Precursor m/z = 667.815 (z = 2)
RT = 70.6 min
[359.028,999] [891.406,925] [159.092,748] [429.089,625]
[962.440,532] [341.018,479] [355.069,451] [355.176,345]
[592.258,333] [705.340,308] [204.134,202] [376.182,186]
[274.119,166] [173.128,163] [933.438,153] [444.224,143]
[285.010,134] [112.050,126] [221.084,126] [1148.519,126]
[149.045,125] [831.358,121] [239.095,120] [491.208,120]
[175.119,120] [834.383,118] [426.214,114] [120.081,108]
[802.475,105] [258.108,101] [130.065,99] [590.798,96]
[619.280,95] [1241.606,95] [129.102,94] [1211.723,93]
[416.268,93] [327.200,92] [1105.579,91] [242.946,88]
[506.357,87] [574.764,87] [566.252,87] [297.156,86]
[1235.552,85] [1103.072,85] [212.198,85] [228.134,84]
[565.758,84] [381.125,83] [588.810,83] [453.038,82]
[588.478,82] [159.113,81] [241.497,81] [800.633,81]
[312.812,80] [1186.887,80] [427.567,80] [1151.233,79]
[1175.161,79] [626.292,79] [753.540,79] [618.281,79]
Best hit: VSWAGELTDGDGK (confidence 99%)
Chemical formula: C57H87N15O22; Intensity explained: 45%; Protein match: Activator of Hsp90 ATPase AHSA1-like N-terminal domain-containing protein (CHLRE_03g199300v5, A0A2K3DZH5); Position in protein: 88-100; Observed mass: 1333.615 Da; Residues whose order the peaks leave open: G10-D11, G12-K13
Fragment matches:
y1-H2O	129.10
imm. W	159.09
a2	159.11
y2	204.13
int AGE	258.11
int SW	274.12
b3-H2O	355.18
y4	376.18
b4-H2O	426.21
b4	444.22
y5	491.21
y11-H2O^2	565.76
y11-NH3^2	566.25
y11^2	574.76
y6	592.26
y12^2	618.28
y7	705.34
y8	834.38
y9	891.41
y10	962.44
y11	1148.52
y12	1235.55

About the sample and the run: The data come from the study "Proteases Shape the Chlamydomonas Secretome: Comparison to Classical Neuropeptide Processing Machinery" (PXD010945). Material from Chlamydomonas reinhardtii was analysed. Experimental condition: material: soluble secretome of mating gametes; extract: SDS-PAGE gel slice, tryptic digest. The proteins were cleaved with trypsin. Acquisition was done on Orbitrap Fusion.